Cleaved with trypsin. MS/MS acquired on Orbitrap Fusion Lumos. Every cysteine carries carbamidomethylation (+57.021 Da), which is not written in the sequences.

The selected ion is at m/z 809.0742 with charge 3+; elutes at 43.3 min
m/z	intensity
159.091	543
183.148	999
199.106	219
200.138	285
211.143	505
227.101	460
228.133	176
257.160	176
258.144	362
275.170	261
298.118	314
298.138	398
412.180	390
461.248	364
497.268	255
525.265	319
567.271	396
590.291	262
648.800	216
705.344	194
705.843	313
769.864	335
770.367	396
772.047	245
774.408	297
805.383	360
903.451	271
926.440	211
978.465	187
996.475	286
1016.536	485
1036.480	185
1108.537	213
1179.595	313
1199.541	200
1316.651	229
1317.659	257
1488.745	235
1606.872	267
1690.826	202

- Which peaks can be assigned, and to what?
  275.170 is y2 +QK | 461.248 is y3 +W | 590.291 is y4 +E | 774.408 is y6 +AL | 903.451 is y7 +E | 1016.536 is y8 +L | 1179.595 is y9 +Y | 1316.651 is y10 +H | 1488.745 is y12 +TA | 1690.826 is y14 +MA | 211.143 is b2 +LP | 705.344 is b13^2 | 257.160 is y2-H2O | 258.144 is y2-NH3 | 183.148 is a2 | 199.106 is int. PE-CO | 200.138 is int. NL-CO | 227.101 is int. PE | 228.133 is int. NL | 298.138 is int. PEA | 412.180 is int. PEAN | 525.265 is int. PEANL | 159.091 is Imm-W | 705.843 is b13^2 13C | 1317.659 is y10 13C

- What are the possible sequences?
  * LPPEANLMATAHYLEALEWQK | near certain

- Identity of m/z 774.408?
  The signal at m/z 774.408 is annotated y6: the last 6 residues (ALEWQK), charge 1+.

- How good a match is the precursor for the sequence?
  Calculated m/z: 809.0789; error: -5.8 ppm.

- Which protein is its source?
  Nickel-dependent hydrogenase, large subunit (Fjoh_3907, A5FD05), residues 179 to 199.